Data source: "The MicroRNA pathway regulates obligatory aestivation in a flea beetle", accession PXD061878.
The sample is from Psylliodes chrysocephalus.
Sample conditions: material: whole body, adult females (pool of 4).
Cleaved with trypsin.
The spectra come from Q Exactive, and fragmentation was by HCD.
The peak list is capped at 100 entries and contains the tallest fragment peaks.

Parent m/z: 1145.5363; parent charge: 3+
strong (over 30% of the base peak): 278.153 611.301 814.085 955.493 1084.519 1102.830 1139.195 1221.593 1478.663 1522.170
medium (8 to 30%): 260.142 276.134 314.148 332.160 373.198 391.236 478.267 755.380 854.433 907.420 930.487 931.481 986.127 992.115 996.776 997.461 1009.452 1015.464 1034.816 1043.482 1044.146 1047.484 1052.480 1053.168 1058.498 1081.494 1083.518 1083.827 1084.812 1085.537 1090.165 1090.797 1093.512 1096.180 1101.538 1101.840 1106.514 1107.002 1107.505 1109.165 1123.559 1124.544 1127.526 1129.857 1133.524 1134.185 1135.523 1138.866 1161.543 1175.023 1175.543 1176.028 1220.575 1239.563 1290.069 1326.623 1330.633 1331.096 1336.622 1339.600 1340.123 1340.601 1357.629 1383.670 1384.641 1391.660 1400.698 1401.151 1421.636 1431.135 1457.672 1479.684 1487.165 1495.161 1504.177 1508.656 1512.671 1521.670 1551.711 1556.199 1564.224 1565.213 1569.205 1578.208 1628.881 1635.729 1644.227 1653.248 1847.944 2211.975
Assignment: FRCPEALFQPSFLGMESCGIHETVYNSIMK (confidence 90%)
Mods: none | Elemental formula: C153H232N38O44S4 | Calculated mass: 3433.5967 Da | Precursor mass error: -2.8 ppm | Intensity explained: 27% | Bond coverage: 8 of 29 | Neutral mass: 3433.587 Da
Ion assignments:
260.142: y2-H2O
278.153: y2
314.148: int. PSF-H2O
332.160: int. PSF
391.236: y3
478.267: y4
611.301: y10^2
755.380: y6
854.433: y7
955.493: y8
997.461: y18-H2O^2
1084.519: y9
1107.505: b20^2
1176.028: b21^2
1221.593: y10
1340.601: b24^2
1357.629: y24-NH3^2
1457.672: y26-NH3^2
1635.729: b29-H2O^2